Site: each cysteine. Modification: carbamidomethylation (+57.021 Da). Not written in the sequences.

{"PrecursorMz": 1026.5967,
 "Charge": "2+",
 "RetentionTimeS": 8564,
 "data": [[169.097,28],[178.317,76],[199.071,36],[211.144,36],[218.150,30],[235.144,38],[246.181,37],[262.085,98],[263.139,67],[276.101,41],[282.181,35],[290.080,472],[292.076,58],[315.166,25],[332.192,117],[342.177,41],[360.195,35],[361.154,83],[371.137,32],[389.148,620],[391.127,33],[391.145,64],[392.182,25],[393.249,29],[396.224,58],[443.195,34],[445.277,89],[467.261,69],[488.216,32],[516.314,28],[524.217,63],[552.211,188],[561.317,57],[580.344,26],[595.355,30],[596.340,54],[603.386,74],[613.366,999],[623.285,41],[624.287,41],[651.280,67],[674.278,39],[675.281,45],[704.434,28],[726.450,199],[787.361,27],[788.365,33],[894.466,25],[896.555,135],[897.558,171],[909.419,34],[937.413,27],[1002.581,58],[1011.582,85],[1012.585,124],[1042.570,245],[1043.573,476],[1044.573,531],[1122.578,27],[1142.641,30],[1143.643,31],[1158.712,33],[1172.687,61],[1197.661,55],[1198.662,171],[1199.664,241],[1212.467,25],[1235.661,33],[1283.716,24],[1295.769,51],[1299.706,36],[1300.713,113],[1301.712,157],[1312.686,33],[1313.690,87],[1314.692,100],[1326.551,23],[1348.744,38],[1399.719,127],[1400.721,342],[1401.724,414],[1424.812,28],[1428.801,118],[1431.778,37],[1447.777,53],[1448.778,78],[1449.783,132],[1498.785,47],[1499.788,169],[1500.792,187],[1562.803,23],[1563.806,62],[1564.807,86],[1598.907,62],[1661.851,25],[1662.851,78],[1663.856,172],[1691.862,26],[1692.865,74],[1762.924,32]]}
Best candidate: ITQATLEHLDLLTPLFVK (0.90)
Modifications: none | Chemical formula: C96H158N22O27 | Matched intensity: 6% | Cleavages seen: 9 of 17 | Measured neutral mass: 2051.179 Da
Peak identities: 246.181 = y2; 393.249 = y3; 396.224 = b4-H2O; 603.386 = y5; 704.434 = y6; 894.466 = b8; 1122.578 = b10; 1158.712 = y10; 1235.661 = b11; 1295.769 = y11; 1348.744 = b12; 1424.812 = y12; 1431.778 = b13-H2O; 1449.783 = b13
Probably mixed in: CEVYVSDWDGIIPALNAK [z=2] - 218.150 = y2; 290.080 = b2; 332.192 = y3; 389.148 = b3; 445.277 = y4; 516.314 = y5; 552.211 = b4; 613.366 = y6; 651.280 = b5; 726.450 = y7; 896.555 = y9; 1011.582 = y10; 1197.661 = y11; 1312.686 = y12; 1399.719 = y13; 1498.785 = y14; 1661.851 = y15

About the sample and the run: The sample: organism: Homo sapiens; method: Orbitrap Fusion Lumos, trypsin digest, EThcD. Protease for the digest: trypsin. The data were collected using HCD fragmentation.